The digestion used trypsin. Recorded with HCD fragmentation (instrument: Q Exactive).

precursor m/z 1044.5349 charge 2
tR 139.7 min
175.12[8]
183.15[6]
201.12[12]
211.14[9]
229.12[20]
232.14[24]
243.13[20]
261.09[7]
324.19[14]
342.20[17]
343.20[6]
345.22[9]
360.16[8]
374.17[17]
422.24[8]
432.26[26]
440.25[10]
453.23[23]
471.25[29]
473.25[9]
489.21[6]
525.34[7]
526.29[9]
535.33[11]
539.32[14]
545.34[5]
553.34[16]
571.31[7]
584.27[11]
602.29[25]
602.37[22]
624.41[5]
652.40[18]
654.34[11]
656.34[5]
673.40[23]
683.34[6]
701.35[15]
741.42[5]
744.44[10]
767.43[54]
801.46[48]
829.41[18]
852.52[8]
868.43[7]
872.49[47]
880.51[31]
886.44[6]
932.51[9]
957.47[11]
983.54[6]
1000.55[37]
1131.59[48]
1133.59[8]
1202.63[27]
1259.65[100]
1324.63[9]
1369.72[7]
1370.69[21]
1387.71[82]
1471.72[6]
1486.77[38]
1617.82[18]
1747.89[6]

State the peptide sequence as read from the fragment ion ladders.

The 2+ precursor at m/z 1044.5349 corresponds to a neutral mass of 2087.055 Da.

Here is the y series, read from the C-terminus and starting from water plus a proton (19.018):
y1 175.12: +156.10 = R
y2 232.14: +57.02 = G
y3 345.22: +113.08 = L/I
y4 432.26: +87.04 = S
y5 545.34: +113.08 = L/I
y6 602.37: +57.03 = G
y7 673.40: +71.03 = A
y8 744.44: +71.04 = A
y9 801.46: +57.02 = G
y10 872.49: +71.03 = A
y11 1000.55: +128.06 = Q
y12 1131.59: +131.04 = M
y13 1202.63: +71.04 = A
y14 1259.65: +57.02 = G
y15 1387.71: +128.06 = Q
y16 1486.77: +99.06 = V
y17 1617.82: +131.05 = M
Beyond the last y ion, up to the whole peptide (MH+): 470.24 = a stretch of undetermined residues

The b ladder begins at 1.007 (a proton) and is read from the N-terminus:
b2 229.12: +228.11 = possibly D + L/I, or E + V, or M + P
b3 342.20: +113.08 = L/I
b4 471.25: +129.05 = E
b5 602.29: +131.04 = M
b6 701.35: +99.06 = V
b7 829.41: +128.06 = Q
b8 886.44: +57.03 = G
b9 957.47: +71.03 = A

Putting the steps together: <gap 228.11>LEMVQGAMQAGAAGLSLGR. This is not a full sequence. L stands for leucine or isoleucine, which have the same mass.

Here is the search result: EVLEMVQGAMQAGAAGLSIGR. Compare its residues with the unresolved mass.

EV weighs 228.111, for the gap of 228.11.
The peptide's calculated mass is 2087.050 Da.

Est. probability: 99%
Labelled peaks: 1259.65 is y14, 1387.71 is y15, 1131.59 is y12, 801.46 is y9, 872.49 is y10, 1486.77 is y16, 1000.55 is y11, 471.25 is b4, 1202.63 is y13, 432.26 is y4, 602.29 is b5, 232.14 is y2, 453.23 is b4-H2O, 673.40 is y7, 602.37 is y6, 1370.69 is y15-NH3, 243.13 is internal-LE, 229.12 is b2, 1617.82 is y17, 829.41 is b7, 374.17 is internal-LEM, 342.20 is b3, 701.35 is b6, 324.19 is b3-H2O, 201.12 is a2, 584.27 is b5-H2O, 957.47 is b9, 744.44 is y8, 345.22 is y3, 360.16 is internal-EMV, 175.12 is y1, 261.09 is internal-EM, 868.43 is b8-H2O, 683.34 is b6-H2O, 886.44 is b8, 545.34 is y5